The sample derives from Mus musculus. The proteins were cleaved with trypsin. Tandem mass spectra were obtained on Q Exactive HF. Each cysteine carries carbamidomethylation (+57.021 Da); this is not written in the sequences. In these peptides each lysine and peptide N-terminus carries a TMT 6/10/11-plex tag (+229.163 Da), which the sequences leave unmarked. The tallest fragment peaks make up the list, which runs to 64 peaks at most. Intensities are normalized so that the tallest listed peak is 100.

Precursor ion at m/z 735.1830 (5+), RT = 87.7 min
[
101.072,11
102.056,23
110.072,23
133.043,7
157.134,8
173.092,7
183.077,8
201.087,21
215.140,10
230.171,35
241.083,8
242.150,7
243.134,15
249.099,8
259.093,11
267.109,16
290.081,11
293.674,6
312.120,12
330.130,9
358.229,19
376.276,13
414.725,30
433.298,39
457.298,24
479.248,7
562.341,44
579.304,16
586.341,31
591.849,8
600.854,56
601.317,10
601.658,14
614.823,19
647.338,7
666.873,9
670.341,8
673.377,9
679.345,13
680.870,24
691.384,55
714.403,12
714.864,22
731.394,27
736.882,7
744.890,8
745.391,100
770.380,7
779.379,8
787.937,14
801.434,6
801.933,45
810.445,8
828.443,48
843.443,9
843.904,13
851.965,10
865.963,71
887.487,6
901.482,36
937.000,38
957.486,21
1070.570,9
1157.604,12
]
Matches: {"QVEQEKCELQAALEEAEASLEHEEGK": "50%", "QVEQEKCEIQAALEEAEASLEHEEGK": "50%"}
I/L variants: identical fragment masses.
Precursor neutral mass: 3670.879 Da
Peak assignments for the first candidate:
- 376.276: y1
- 433.298: y2
- 562.341: y3
- 691.384: y4
- 828.443: y5
- 414.725: y5 2+
- 957.486: y6
- 479.248: y6 2+
- 1070.570: y7
- 1157.604: y8
- 579.304: y8 2+
- 614.823: y9 2+
- 679.345: y10 2+
- 714.864: y11 2+
- 779.379: y12 2+
- 843.904: y13 2+
- 358.229: b1
- 457.298: b2
- 586.341: b3
- 714.403: b4
- 843.443: b5
- 600.854: b6 2+
- 680.870: b7 2+
- 745.391: b8 2+
- 801.933: b9 2+
- 865.963: b10 2+
- 901.482: b11 2+
- 937.000: b12 2+
- 673.377: y4-H2O
- 670.341: y10-H2O 2+
- 770.380: y12-H2O 2+
- 591.849: b6-H2O 2+
- 736.882: b8-NH3 2+
- 173.092: int EA-CO
- 183.077: int EA-H2O
- 201.087: int EA
- 215.140: int EL-CO
- 241.083: int EE-H2O
- 242.150: int LQ
- 243.134: int EL
- 249.099: int EH-H2O
- 259.093: int EE
- 267.109: int EH
- 290.081: int CE
- 312.120: int EEA-H2O
- 330.130: int EEA
- 647.338: int EKC
- 101.072: Imm-Q
- 102.056: Imm-E
- 110.072: Imm-H
- 133.043: Imm-C(cam)
- 230.171: cleaved tag